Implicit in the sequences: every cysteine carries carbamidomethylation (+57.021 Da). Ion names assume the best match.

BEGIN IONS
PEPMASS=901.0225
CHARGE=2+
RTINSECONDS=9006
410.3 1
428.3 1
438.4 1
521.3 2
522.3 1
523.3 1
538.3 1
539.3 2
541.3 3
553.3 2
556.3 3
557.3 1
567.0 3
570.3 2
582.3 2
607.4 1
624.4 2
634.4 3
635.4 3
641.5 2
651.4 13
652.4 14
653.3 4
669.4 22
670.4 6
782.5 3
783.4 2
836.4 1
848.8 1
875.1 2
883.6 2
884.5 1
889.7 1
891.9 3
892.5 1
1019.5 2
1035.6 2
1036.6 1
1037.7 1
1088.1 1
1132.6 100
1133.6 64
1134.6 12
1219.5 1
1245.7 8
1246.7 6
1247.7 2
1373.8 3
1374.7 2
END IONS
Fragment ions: 582.3 -> y4 | 782.5 -> y6 +SI | 1132.6 -> y10 | 567.0 -> y10 2+ | 1245.7 -> y11 +I | 1373.8 -> y12 +Q | 556.3 -> b5 | 669.4 -> b6 +I | 1019.5 -> b10 | 539.3 -> b5-NH3 | 651.4 -> b6-H2O | 652.4 -> b6-NH3 | 557.3 -> b5 iso1 | 653.3 -> b6-NH3 iso1 | 670.4 -> b6 iso1 | 783.4 -> y6 iso1 | 1133.6 -> y10 iso1 | 1246.7 -> y11 iso1 | 1374.7 -> y12 iso1
Best candidate: VNTLQIPPGVSIFFIR
Estimated probability: 90%
Precursor mass error: +0.4 ppm | Matched intensity: 81% | Backbone bonds with an ion: 5 of 15 | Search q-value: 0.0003 | From protein: Galectin (A0A8W8LBF2) | Location: 128-143

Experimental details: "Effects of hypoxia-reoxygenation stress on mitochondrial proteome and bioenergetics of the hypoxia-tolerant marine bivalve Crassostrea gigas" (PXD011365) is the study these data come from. Organism: Magallana gigas. The sample: material: gill mitochondria; extract: phosphoprotein-enriched mitochondrial proteins. Digestion was done with trypsin. The peptide ions were fragmented by CID. Fragment masses are of low resolution, good to about 0.5 m/z.